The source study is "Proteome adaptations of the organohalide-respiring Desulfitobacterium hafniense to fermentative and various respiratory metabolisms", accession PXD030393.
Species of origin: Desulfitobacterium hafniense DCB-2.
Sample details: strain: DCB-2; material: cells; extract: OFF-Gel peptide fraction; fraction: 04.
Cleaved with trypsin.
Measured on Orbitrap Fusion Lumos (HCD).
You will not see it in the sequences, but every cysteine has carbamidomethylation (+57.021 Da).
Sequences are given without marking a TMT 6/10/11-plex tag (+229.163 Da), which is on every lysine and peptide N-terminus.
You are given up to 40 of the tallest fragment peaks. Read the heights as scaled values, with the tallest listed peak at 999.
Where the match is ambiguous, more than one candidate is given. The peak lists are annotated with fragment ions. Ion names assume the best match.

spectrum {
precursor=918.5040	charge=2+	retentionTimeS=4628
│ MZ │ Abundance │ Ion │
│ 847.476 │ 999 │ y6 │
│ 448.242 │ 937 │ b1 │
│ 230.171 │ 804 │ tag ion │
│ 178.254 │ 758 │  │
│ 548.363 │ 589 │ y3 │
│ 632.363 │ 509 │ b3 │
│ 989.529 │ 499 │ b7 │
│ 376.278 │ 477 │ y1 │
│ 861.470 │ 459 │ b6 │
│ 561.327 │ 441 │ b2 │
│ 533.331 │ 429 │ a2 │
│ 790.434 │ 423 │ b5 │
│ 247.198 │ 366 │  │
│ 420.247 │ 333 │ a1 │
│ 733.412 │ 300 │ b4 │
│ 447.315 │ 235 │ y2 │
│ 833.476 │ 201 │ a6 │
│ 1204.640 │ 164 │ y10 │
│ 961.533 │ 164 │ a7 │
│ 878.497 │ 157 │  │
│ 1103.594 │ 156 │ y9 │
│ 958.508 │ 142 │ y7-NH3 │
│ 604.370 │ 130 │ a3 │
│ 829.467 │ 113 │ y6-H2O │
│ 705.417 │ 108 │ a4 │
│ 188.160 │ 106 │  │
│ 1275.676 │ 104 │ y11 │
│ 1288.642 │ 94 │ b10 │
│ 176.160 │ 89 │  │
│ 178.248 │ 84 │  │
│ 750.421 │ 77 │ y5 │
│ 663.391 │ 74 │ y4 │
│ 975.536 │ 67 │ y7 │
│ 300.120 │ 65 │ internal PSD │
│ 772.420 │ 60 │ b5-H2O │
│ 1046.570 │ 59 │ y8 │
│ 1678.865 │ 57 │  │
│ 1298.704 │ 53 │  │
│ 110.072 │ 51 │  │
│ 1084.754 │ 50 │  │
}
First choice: W(+31.99)LATGAQPSDTAK (prob. 90%)
Elemental formula: C75[13C]8H132N18[15N]2O26; Monoisotopic mass: 1834.9831 Da; Share of listed intensity explained: 84%; Cleavages seen: 12 of 12; Protein: Small ribosomal subunit protein bS16 (rpsP, B8FRL6); Protein positions: 59-71; Measured neutral mass: 1834.993 Da; Residues whose order the peaks leave open: none